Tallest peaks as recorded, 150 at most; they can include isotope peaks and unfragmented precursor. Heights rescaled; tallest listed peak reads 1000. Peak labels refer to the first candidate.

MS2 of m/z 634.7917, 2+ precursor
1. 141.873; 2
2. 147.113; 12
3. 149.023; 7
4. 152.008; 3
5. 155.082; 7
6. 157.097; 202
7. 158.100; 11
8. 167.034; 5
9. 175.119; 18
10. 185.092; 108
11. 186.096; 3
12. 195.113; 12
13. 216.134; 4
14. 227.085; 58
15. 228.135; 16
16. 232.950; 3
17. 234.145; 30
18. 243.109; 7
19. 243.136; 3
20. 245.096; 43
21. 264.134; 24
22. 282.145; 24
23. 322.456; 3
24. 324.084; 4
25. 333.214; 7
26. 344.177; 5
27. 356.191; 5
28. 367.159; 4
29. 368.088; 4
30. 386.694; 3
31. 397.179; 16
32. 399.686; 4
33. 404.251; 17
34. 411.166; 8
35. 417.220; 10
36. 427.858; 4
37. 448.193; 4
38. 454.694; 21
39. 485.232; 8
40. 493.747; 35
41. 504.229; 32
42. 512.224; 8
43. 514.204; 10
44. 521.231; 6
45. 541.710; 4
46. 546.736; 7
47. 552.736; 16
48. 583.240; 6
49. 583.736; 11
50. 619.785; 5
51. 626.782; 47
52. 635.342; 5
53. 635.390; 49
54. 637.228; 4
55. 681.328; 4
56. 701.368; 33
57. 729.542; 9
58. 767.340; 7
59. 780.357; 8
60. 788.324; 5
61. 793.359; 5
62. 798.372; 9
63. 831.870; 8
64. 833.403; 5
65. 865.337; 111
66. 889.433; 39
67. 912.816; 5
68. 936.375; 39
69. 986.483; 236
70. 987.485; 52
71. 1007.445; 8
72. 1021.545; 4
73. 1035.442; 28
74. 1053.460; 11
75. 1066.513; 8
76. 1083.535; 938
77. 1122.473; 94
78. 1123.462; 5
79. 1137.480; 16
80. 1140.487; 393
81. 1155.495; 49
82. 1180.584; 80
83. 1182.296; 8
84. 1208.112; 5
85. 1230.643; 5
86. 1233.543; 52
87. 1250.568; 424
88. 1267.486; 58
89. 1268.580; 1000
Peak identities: 147.113 y1; 216.134 y2-H2O; 228.135 b2; 234.145 y2; 333.214 y3; 356.191 b3; 404.251 y4; 448.193 y8-H2O++; 512.224 y9-H2O++; 521.231 y9++; 637.228 b5; 865.337 b7; 936.375 b8; 1007.445 a9; 1035.442 b9; 1122.473 b10; 1137.480 y10-H2O; 1155.495 y10; 1268.580 prec
Potential peptides:
#1 LNQDQLDAVSK with a calcium ion in place of two protons (+37.947 Da); the site is not settled (0.40)
#2 something else (0.60)
Measured neutral mass: 1267.569 Da

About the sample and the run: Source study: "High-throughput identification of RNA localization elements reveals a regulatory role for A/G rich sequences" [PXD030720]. The biological source of the sample is Mus musculus. Sample conditions: material: RNA pull-down eluate from differentiated neuronal cell lysate; extract: desthiobiotinylated RNA affinity purification. For digestion, trypsin was used. Instrument of acquisition: Q Exactive HF. The software merged each recognised isotope cluster into one peak at charge 1.